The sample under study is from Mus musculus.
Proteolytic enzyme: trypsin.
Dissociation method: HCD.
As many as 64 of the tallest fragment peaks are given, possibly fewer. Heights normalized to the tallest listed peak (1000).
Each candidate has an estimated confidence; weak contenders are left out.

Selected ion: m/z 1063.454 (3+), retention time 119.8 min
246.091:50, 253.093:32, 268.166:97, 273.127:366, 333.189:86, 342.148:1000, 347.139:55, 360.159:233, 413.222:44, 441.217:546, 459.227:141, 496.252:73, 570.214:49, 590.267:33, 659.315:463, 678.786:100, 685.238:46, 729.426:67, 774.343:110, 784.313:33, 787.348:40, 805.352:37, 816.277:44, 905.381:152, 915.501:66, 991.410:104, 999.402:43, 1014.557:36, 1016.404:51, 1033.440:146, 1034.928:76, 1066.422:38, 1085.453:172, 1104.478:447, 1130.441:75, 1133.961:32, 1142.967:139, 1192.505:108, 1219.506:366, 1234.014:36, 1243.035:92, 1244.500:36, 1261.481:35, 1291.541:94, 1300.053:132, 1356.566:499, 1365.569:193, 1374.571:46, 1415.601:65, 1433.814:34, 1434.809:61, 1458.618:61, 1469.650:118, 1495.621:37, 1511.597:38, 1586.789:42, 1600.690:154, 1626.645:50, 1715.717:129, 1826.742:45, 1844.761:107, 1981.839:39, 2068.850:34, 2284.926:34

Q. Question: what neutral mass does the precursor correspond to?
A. Using (m/z − 1.00728) × 3, the mass is 3187.340 Da.

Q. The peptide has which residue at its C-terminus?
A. R, that is, arginine.

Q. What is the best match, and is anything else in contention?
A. [Acetyl]-MVSVMNTVDTSHEDMIHDAQMDYYGTR, probability 99%

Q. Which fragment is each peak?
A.
mz,ion
333.189,y3
496.252,y4
659.315,y5
774.343,y6
905.381,y7
1033.440,y8
1104.478,y9
1219.506,y10
1356.566,y11
678.786,y11^2
1469.650,y12
1600.690,y13
1715.717,y14
1844.761,y15
991.410,y16^2
2068.850,y17
1034.928,y17^2
1085.453,y18^2
2284.926,y19
1142.967,y19^2
1192.505,y20^2
1243.035,y21^2
1300.053,y22^2
1365.569,y23^2
1458.618,y25^2
273.127,b2
360.159,b3
459.227,b4
590.267,b5
805.352,b7
1826.742,y15-18
1234.014,y21-18^2
1291.541,y22-17^2
342.148,b3-18
441.217,b4-18
787.348,b7-18
246.091,int. MN
253.093,int. HD
347.139,int. MNT